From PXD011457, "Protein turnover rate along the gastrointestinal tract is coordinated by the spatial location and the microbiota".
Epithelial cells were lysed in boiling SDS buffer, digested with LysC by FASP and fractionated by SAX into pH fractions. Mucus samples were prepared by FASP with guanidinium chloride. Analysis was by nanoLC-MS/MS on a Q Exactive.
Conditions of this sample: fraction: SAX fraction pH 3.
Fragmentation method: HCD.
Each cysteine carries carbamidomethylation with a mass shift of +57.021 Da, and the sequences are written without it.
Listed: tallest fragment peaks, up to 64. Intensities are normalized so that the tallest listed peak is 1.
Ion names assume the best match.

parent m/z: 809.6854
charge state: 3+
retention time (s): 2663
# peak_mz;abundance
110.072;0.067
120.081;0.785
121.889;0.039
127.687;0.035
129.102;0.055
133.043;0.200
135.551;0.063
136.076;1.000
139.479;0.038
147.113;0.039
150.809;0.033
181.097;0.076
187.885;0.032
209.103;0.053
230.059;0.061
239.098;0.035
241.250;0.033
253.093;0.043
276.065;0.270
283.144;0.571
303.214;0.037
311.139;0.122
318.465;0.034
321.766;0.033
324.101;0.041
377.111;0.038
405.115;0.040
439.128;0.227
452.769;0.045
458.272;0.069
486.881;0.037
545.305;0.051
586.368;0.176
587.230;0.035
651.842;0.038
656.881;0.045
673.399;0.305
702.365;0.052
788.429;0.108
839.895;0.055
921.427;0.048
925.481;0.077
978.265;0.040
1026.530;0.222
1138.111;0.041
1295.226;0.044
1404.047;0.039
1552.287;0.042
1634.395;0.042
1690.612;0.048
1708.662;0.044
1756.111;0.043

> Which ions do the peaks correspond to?
147.113 y1 +K, 303.214 y2 +R, 586.368 y5 +PSV, 673.399 y6 +S, 788.429 y7 +D, 925.481 y8 +H, 1026.530 y9 +T, 651.842 y11++ +YL, 702.365 y12++ +T, 839.895 y14++ +CD, 921.427 y15++ +Y, 311.139 b2 +FY, 129.102 y1-H2O, 283.144 a2, 253.093 HD internal, 276.065 CD internal, 324.101 YC internal, 377.111 CDT internal, 439.128 YCD internal, 110.072 imm H, 120.081 imm F, 133.043 imm C(cam), 136.076 imm Y

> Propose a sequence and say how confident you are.
FYCDYCDTYLTHDSPSVRK (confidence 0.99)

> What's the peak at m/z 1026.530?
Identity of m/z 1026.530: y9 - the last 9 residues (THDSPSVRK), charge 1+.

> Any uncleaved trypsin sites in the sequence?
The count is 1, after R18.